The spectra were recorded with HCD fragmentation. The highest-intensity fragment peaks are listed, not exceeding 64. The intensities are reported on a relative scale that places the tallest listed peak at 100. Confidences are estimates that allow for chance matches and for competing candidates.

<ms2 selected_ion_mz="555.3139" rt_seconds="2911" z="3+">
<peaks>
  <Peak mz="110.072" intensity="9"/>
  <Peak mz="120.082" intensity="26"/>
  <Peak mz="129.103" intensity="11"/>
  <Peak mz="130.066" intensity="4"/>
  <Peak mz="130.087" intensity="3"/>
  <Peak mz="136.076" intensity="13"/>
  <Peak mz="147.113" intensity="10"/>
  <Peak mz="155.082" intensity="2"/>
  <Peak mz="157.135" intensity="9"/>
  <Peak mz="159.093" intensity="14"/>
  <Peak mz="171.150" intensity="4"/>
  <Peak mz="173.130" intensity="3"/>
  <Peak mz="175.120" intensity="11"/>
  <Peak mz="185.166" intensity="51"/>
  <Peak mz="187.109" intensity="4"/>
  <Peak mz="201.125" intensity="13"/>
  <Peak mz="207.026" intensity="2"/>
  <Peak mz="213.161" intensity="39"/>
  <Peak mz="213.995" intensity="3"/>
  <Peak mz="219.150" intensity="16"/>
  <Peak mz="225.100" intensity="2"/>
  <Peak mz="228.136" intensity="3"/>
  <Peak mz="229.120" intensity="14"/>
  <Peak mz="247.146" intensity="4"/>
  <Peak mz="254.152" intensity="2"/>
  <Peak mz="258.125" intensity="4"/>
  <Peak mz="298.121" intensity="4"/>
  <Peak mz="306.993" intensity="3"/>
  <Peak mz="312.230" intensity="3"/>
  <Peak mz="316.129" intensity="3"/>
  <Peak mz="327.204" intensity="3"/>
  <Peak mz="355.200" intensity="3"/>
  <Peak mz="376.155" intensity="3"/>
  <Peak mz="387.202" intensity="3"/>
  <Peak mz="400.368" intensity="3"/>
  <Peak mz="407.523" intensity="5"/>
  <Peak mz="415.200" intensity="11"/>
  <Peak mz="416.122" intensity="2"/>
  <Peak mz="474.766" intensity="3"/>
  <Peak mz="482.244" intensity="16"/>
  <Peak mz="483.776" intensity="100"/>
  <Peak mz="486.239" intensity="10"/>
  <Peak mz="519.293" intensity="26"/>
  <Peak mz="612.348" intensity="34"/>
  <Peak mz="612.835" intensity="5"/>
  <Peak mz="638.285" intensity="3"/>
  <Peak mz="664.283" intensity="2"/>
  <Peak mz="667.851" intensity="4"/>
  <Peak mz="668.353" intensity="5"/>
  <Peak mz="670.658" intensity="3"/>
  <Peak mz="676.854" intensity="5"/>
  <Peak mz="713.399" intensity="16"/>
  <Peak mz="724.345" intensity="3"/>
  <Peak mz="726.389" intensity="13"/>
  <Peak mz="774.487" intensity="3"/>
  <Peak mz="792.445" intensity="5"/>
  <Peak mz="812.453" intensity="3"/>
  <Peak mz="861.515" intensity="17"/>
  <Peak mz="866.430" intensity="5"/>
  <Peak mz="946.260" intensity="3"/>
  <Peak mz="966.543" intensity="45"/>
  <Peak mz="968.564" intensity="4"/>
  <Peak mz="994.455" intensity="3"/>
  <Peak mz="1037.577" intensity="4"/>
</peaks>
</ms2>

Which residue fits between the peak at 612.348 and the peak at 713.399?
Here the gap is 101.051, a match for threonine (T) with its residue mass of 101.048.

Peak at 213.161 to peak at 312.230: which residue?
Measured gap 99.069 versus residue mass 99.068: a match to valine (V).

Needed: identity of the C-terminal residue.
Residue: arginine (R).

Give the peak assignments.
y1 (175.120); y3 (387.202); y5 (612.348); y6 (713.399); y9 (966.543); y9++ (483.776); y10 (1037.577); y10++ (519.293); y12++ (676.854); y13++ (726.389); b2 (213.161); b3 (312.230); y9-H2O++ (474.766); y12-H2O++ (667.851); a2 (185.166); PG internal (155.082); VT-CO internal (173.130); VT internal (201.125); VE internal (229.120); PGV internal (254.152); WA internal (258.125); EW-H2O internal (298.121); EW internal (316.129); TPK internal (327.204); PGVT internal (355.200); VEW internal (415.200); VEWA internal (486.239); W immonium (159.093); y12-H2O++ 13C (668.353)

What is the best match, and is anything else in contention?
1. LVVEWAPGVTPKPDR (prob. 0.99)

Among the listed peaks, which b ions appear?
b2 and b3.